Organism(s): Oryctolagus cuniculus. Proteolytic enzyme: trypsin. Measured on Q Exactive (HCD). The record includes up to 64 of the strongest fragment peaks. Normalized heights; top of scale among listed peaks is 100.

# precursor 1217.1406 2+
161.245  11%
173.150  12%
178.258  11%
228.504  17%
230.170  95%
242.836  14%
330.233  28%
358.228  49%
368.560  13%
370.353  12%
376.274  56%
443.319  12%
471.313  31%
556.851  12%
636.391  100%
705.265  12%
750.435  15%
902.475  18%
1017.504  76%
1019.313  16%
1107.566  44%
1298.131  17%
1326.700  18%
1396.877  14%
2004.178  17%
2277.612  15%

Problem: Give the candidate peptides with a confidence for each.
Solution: (tmt)-QLTSNEDLPVPMENPYK(tmt) (99%)

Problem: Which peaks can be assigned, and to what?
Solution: tag ion (230.170), a1 (330.233), b1 (358.228), y1 (376.274), a2 (443.319), b2 (471.313), y3 (636.391), y4 (750.435), b6 (902.475), b7 (1017.504), y7 (1107.566), b10 (1326.700)

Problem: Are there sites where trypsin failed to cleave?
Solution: Missed sites: 0.

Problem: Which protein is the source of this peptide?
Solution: Small ribosomal subunit protein bS18m (MRPS18C, A0A5F9DMH5), residues 45 to 61.

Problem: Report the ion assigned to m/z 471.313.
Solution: The ion observed at m/z 471.313 is b2. It represents the first 2 residues (QL), charge 1+.